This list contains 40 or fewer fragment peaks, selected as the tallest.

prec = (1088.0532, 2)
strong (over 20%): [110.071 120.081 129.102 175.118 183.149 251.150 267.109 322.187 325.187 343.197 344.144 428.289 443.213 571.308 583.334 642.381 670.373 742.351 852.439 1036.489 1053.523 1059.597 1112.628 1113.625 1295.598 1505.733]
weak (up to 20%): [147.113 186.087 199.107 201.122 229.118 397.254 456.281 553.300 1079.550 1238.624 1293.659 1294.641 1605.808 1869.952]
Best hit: KVDIDVPDVDVQGPDWHLK - almost certain
Modified residues: none
Formula: C98H151N25O31
Calculated monoisotopic mass: 2174.1008 Da
Mass error: -4.1 ppm
Explained intensity: 51%
Backbone bonds with an ion: 9 of 18
Taxon: Homo sapiens
Neutral mass: 2174.092 Da
Identified fragments: 147.113: y1, 397.254: y3, 583.334: y4, 852.439: y7, 1293.659: y11, 1505.733: y13, 343.197: b3, 456.281: b4, 571.308: b5, 670.373: b6, 129.102: y1-H2O, 325.187: b3-H2O, 553.300: b5-H2O, 428.289: a4, 642.381: a6, 344.144: DID internal, 443.213: VDID internal, 110.071: immonium H

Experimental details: Sampled organism(s): Homo sapiens. Recorded for this sample: run type: fraction series; strain: HCCLM3; material: cells; health: hepatocellular carcinoma; method: Q Exactive, data-dependent LC-MS/MS. Note that fragmentation was by HCD.